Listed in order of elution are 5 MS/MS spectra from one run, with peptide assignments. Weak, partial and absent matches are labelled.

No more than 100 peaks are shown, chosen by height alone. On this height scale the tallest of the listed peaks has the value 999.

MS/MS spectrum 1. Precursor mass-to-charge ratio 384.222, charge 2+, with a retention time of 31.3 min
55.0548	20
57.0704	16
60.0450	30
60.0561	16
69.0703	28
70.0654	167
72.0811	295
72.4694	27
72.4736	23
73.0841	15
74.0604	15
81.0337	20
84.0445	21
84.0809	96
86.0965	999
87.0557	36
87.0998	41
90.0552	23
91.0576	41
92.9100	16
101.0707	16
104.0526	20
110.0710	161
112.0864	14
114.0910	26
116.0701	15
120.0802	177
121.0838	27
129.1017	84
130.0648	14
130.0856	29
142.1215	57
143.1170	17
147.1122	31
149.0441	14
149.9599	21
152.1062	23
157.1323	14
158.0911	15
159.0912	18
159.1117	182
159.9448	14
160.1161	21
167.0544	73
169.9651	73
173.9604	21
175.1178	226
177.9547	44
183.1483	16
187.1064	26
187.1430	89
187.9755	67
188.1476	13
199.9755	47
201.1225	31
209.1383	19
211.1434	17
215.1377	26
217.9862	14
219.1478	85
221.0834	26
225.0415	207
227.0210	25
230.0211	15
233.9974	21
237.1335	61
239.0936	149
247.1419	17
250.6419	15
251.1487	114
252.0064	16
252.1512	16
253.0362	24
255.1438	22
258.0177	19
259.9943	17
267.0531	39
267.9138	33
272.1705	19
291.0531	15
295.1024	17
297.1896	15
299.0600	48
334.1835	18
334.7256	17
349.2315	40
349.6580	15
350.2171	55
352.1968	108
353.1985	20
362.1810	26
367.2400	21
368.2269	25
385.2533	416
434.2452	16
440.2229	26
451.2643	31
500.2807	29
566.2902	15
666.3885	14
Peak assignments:
  175.1178 y1 +R
  500.2807 y4 +PLD
  250.6419 y4^2
  211.1434 b2 +LP
  158.0911 y1-NH3
  183.1483 a2
  70.0654 Imm-P
  86.0965 Imm-L/I
  112.0864 Imm-R-NH3
  87.0998 Imm-L/I 13C
Rank 1: LPGPLDR (0.50)

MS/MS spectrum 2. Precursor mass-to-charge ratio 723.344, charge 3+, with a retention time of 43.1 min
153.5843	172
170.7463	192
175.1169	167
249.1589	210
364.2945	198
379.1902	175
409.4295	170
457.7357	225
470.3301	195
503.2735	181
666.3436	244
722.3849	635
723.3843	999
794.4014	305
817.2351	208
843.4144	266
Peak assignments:
  503.2735 y4
  666.3436 y5 +Y
  794.4014 y7 +GA
  843.4144 b8
  457.7357 b9^2 +A
Rank 1: GTLKDEAQAGAGQM[Oxidation]GAYLNEK (0.90)
Intensity explained: 27% | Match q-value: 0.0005 | Protein's organism: Nitrospira moscoviensis | Residues whose order the peaks leave open: G1-Q8, G10-M14, G15-A16, L18-K21

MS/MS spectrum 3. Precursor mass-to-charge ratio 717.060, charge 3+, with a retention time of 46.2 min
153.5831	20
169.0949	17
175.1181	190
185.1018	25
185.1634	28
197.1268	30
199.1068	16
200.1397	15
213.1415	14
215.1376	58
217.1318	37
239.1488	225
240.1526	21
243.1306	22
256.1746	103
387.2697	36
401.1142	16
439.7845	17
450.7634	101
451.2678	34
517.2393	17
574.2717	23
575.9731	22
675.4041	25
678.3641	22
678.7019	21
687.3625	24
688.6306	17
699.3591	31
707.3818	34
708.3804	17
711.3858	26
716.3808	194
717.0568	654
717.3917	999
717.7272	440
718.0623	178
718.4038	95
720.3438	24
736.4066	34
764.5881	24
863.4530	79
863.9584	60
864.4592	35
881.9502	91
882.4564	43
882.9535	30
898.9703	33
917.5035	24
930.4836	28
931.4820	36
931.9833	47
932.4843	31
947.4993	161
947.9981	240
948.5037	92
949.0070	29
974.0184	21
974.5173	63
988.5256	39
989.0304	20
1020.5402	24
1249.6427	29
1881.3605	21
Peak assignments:
  175.1181 y1 +R
  387.2697 y3 +VL
  450.7634 y7^2
  707.3818 y12^2
  863.4530 y16^2
  898.9703 y17^2 +A
  947.4993 y18^2 +P
  256.1746 b2 +VR
  736.4066 b8
  1249.6427 b13
  881.9502 b17^2
  931.4820 b18^2 +V
  239.1488 b2-NH3
  711.3858 p-NH3^3
  717.0568 p^3
  169.0949 internal PA
  197.1268 internal TL-H2O
  199.1068 internal PT
  215.1376 internal TL
  240.1526 b2-NH3 13C
  451.2678 y7^2 13C
  717.3917 p^3 13C
  717.7272 p^3 13C2
  718.0623 p^3 13C3
  863.9584 y16^2 13C
  864.4592 y16^2 13C2
  882.4564 b17^2 13C
  882.9535 b17^2 13C2
  931.9833 b18^2 13C
  932.4843 b18^2 13C2
  947.9981 y18^2 13C
  948.5037 y18^2 13C2
  949.0070 y18^2 13C3
Rank 1: VRPAPGASPTLSDREVEVLR (0.90)
Intensity explained: 81% | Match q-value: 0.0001 | Protein's organism: Nitrospira moscoviensis | Residues whose order the peaks leave open: V1-R2, P5-S8, P9-D13, R14-E17

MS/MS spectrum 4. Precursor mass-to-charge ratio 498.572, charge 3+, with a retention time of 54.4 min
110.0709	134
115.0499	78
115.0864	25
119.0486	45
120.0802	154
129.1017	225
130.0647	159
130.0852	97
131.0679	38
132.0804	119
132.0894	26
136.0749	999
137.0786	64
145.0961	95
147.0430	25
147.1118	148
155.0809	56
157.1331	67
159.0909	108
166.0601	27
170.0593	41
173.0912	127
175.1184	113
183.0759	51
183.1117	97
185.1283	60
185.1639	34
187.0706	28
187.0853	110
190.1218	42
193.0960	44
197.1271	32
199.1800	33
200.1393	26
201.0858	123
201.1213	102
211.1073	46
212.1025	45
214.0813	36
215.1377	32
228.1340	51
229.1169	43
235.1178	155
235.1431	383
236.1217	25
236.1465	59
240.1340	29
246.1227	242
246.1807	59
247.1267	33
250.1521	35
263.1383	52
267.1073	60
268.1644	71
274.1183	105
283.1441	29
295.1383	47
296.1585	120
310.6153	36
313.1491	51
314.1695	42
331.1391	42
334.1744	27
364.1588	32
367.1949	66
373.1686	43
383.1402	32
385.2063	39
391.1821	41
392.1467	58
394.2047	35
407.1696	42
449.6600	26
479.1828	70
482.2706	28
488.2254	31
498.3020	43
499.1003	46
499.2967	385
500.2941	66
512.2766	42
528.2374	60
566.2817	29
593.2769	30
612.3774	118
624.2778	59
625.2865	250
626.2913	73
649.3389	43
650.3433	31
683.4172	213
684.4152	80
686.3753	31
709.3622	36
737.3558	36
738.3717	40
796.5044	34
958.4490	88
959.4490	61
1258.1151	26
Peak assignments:
  147.1118 y1 +K
  391.1821 y3 +ED
  528.2374 y4 +H
  625.2865 y5 +P
  313.1491 y5^2
  738.3717 y6 +L
  958.4490 y8 +GY
  263.1383 b2 +YV
  593.2769 b5 +SWG
  129.1017 y1-H2O
  130.0852 y1-NH3
  373.1686 y3-H2O
  187.0853 y3-H2O^2
  235.1431 a2
  331.1391 internal SWG
  334.1744 internal GYL
  364.1588 internal PHE
  407.1696 internal WGY
  479.1828 internal PHED
  110.0709 Imm-H
  136.0749 Imm-Y
  159.0909 Imm-W
  137.0786 Imm-Y 13C
  236.1465 a2 13C
  626.2913 y5 13C
  959.4490 y8 13C
Rank 1: YVSWGYLPHEDK (0.99)
Intensity explained: 41% | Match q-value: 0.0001 | Protein's organism: Nitrospira moscoviensis | Residues whose order the peaks leave open: Y1-V2, S3-W4, E10-D11
Another precursor seems to contribute: EAIALPNIR/2 at m/z 498.79, with y1 175.1184, b2 201.0858, b3 314.1695, b4 385.2063, y4 499.2967, y5 612.3774, y6 683.4172

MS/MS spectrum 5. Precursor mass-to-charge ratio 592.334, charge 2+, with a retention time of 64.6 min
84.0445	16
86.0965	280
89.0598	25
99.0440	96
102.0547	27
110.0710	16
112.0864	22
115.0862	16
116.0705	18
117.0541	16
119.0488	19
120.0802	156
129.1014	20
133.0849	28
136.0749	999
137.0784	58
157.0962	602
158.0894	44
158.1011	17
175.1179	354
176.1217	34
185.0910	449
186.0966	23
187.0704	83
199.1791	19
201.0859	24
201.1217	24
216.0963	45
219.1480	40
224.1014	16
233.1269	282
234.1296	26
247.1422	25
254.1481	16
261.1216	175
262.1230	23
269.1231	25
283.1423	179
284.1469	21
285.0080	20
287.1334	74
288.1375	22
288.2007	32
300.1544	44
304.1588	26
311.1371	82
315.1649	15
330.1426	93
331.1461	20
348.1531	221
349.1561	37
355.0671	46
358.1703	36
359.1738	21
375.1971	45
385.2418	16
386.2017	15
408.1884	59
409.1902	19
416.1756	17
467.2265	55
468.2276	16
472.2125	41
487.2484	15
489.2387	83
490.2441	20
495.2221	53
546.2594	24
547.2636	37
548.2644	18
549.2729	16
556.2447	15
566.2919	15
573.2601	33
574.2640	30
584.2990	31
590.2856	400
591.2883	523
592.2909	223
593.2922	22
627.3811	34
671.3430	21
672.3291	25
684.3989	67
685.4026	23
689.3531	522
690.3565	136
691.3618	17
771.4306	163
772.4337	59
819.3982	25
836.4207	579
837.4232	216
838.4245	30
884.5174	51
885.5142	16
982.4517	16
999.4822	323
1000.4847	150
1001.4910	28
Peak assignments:
  175.1179 y1 +R
  288.2007 y2 +L
  627.3811 y5 +PIE
  684.3989 y6 +G
  771.4306 y7 +S
  884.5174 y8 +I
  187.0704 b2 +EG
  300.1544 b3 +L
  158.0894 y1-NH3
  102.0547 a1
  84.0445 Imm-E-H2O
  86.0965 Imm-L/I
  112.0864 Imm-R-NH3
  176.1217 y1 13C
  685.4026 y6 13C
  772.4337 y7 13C
  885.5142 y8 13C
Rank 1: EGLISGPIELR (0.99)
Intensity explained: 14% | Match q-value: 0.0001 | Protein's organism: Nitrospira moscoviensis | Residues whose order the peaks leave open: E1-G2, P7-E9

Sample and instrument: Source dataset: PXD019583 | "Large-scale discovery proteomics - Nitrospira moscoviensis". The sample is from Nitrospira moscoviensis. Conditions of this sample: run type: fraction series; strain: M-1; genome: NZ_CP011801.1; material: cells; medium: NOB mineral salts medium with nitrite; setting: membrane bioreactor, steady state; extract: soluble protein fraction, high pH reversed-phase fractionated; fraction: high pH fraction 4. The enzyme used for digestion was trypsin. Measured on Q Exactive.